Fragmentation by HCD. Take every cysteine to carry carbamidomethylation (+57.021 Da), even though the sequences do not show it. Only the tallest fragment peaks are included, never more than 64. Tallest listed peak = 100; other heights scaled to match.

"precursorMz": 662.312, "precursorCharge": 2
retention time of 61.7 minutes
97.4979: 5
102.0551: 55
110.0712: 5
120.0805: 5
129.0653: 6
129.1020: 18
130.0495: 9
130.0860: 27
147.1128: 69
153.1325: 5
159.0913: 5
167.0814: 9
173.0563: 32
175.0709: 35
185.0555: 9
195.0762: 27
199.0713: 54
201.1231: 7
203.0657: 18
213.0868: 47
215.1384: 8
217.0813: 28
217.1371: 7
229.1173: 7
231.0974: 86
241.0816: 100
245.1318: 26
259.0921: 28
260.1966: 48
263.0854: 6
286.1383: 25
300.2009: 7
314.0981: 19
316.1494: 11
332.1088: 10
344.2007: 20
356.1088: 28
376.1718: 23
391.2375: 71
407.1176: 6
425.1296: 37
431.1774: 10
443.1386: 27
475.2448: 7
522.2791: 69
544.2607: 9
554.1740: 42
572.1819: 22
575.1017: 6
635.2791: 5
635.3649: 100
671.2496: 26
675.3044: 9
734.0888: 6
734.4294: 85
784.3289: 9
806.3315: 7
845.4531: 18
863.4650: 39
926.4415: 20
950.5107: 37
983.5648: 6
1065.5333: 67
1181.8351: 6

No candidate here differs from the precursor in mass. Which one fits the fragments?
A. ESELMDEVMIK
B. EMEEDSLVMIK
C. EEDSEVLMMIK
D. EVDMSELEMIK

Option C. The number of matched b and y ions is 4 for A, 3 for B, 10 for C and 4 for D.

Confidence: 99%
Fragment assignments:
a1	102.0551
y1-H2O	129.1020
y1-NH3	130.0860
y1	147.1128
int DS-CO	175.0709
int DS-H2O	185.0555
int SE-H2O	199.0713
int EV-CO	201.1231
int DS	203.0657
int SE	217.0813
int LM-CO	217.1371
int EV	229.1173
a2	231.0974
b2-H2O	241.0816
int LM	245.1318
b2	259.0921
y2	260.1966
int EDS-H2O	314.0981
int SEV	316.1494
int EDS	332.1088
int VLM	344.2007
b3-H2O	356.1088
int LMM	376.1718
y3	391.2375
int DSEV	431.1774
b4-H2O	443.1386
y4	522.2791
b5-H2O	572.1819
y5	635.3649
b6-H2O	671.2496
y6	734.4294
b7-H2O	784.3289
y7	863.4650
y8	950.5107
y9	1065.5333